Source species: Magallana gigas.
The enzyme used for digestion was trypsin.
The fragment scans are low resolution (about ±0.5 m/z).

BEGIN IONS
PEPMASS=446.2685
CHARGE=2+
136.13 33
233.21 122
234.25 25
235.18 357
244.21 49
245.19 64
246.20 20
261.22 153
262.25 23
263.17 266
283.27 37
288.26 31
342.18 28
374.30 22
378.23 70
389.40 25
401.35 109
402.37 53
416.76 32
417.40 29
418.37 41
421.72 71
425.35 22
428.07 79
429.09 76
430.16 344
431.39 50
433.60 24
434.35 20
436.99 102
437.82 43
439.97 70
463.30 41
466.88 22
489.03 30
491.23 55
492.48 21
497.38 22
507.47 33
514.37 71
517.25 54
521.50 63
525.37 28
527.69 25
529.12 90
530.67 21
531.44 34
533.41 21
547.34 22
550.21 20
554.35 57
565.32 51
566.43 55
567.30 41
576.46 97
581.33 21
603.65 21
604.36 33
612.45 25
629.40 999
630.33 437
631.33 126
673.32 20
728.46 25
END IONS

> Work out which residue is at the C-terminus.
It is arginine (R).

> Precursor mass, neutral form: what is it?
First m/z − 1.00728, then × 2: 890.522 Da.

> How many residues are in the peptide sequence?
Its length is 7 residues.

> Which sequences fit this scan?
1) YVDIILR (prob. 98%)

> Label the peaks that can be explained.
235.18 -> a2 | 245.19 -> b2-H2O | 263.17 -> b2 | 288.26 -> y2 | 378.23 -> b3 | 401.35 -> y3 | 436.99 -> precursor-H2O²⁺ | 491.23 -> b4 | 497.38 -> y4-NH3 | 514.37 -> y4 | 604.36 -> b5 | 629.40 -> y5 | 630.33 -> y5 iso1 | 728.46 -> y6

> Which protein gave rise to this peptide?
Glycerophosphocholine phosphodiesterase GPCPD1 (A0A8W8KQ67), residues 508 to 514; number of other genes with the same peptide: 2.

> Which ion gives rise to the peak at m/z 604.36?
m/z 604.36 corresponds to b5, i.e. the first 5 residues (YVDII), charge 1+.

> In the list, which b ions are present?
b2, b3, b4 and b5.

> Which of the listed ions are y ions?
y2, y3, y4, y5 and y6.